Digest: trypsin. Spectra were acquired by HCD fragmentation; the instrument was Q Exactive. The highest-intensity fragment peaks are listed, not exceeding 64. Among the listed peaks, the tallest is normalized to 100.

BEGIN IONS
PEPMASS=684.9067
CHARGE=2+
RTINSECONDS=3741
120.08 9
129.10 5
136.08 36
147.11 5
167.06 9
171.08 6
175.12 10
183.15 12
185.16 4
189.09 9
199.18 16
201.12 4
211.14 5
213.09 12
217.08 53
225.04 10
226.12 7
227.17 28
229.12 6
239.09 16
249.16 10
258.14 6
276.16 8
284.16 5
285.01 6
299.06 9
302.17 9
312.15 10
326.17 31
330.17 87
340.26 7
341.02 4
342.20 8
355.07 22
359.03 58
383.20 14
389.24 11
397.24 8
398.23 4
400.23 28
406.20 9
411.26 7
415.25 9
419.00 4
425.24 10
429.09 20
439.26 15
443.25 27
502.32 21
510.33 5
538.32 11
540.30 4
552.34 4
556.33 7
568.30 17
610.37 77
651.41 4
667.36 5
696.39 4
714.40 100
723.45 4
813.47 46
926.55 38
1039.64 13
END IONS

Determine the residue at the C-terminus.
K = lysine.

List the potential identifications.
TDLLLVPDLLEK
Probability: 0.99
Other candidates: n/a

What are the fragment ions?
147.11 (y1); 276.16 (y2); 389.24 (y3); 502.32 (y4); 714.40 (y6); 813.47 (y7); 926.55 (y8); 1039.64 (y9); 217.08 (b2); 330.17 (b3); 443.25 (b4); 556.33 (b5); 129.10 (y1-H2O); 258.14 (y2-H2O); 696.39 (y6-H2O); 398.23 (y7-H2O^2); 312.15 (b3-H2O); 425.24 (b4-H2O); 538.32 (b5-H2O); 189.09 (a2); 302.17 (a3); 415.25 (a4); 199.18 (int(LL-CO)); 201.12 (int(DL-CO)); 213.09 (int(PD)); 227.17 (int(LL)); 229.12 (int(DL)); 326.17 (int(PDL)); 340.26 (int(LLL)); 342.20 (int(DLL)); 439.26 (int(PDLL)); 568.30 (int(PDLLE))